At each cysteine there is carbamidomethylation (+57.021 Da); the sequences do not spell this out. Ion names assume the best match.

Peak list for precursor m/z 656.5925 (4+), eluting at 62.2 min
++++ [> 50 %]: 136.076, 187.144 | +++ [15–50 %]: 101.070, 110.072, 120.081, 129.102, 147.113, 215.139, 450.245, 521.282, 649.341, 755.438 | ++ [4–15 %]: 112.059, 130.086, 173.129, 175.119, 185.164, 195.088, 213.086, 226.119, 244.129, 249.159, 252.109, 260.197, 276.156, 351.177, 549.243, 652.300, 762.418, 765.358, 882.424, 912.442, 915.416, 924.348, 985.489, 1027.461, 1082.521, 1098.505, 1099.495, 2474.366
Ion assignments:
- 147.113: y1 +K
- 260.197: y2 +L
- 985.489: y8
- 195.088: b2 +HG
- 252.109: b3 +G
- 351.177: b4 +V
- 450.245: b5 +V
- 521.282: b6 +A
- 649.341: b7 +Q
- 762.418: b8 +L
- 129.102: y1-H2O
- 130.086: y1-NH3
- 101.070: imm(Q)
- 110.072: imm(H)
- 136.076: imm(Y)
Plausible peptides:
1) HGGVVAQLVYEDKIEGDYLNYLK (confidence 90%)
Formula: C120H183N29O37 | Calculated mass: 2622.3330 Da | Error: +3.0 ppm | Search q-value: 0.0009 | Source protein: Probable cytosol aminopeptidase (pepA, S5ZYP5) | Location: 8-30 | Stretches of unproven order: H1-G2, V9-E15, G16-Y21

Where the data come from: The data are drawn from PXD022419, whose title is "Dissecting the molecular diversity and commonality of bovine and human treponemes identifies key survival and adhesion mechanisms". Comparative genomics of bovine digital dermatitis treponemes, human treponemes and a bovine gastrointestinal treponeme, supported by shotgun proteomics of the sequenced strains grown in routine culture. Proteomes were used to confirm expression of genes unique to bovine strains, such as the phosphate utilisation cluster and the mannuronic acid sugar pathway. Sample conditions: organism: Treponema pedis; material: cell pellet. Proteins were subjected to digestion with trypsin. Data acquired on Q Exactive.